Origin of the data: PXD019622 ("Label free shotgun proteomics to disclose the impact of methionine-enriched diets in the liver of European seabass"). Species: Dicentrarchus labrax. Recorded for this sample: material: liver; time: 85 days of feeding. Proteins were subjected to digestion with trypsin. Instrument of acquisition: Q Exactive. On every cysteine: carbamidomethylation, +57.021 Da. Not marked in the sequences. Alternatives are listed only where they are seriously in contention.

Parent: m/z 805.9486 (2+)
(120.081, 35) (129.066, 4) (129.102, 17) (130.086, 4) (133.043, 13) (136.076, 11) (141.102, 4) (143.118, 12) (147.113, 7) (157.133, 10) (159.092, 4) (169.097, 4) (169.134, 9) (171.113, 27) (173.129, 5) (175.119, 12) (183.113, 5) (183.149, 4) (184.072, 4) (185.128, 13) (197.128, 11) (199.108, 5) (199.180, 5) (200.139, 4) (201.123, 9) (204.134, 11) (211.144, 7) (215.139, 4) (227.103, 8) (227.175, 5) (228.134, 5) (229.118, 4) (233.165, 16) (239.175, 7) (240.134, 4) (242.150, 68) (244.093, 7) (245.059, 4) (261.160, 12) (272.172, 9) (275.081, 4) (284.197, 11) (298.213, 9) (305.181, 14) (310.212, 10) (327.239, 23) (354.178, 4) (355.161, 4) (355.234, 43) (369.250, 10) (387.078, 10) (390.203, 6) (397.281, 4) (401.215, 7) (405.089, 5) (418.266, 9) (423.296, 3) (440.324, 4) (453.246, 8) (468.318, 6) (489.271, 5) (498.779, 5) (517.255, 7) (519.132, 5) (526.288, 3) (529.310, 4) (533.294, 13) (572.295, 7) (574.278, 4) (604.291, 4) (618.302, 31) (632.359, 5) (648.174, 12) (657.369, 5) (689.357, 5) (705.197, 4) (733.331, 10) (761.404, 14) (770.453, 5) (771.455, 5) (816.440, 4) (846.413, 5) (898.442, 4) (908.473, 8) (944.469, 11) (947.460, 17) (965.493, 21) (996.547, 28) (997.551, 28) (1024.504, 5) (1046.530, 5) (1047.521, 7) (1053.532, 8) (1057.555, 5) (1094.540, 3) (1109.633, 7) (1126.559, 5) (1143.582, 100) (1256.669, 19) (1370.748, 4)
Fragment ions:
1143.582: y10
242.150: b3
355.234: b4
618.302: y5
171.113: b2
327.239: a4
1256.669: y11
947.460: y8
175.119: y1
143.118: a2
284.197: VAI internal
310.212: LPV internal
733.331: y6
298.213: AIL internal
517.255: y4
572.295: y10²⁺
468.318: b5
1046.530: y9
1126.559: y10-NH3
846.413: y7
397.281: VAIL internal
440.324: a5
423.296: ILPV internal
526.288: PVTLD internal
Hits:
* AVAILPVTLDTPMNR: 0.99
Modifications: none; Formula: C71H123N19O21S; Calculated monoisotopic mass: 1609.8862 Da; Error: -2.2 ppm; Bond coverage: 11 of 14; From protein: Dihydropteridine reductase (A0A8C4FEM5); Protein positions: 171-185; Measured neutral mass: 1609.883 Da; Specificity: one end was not made by the enzyme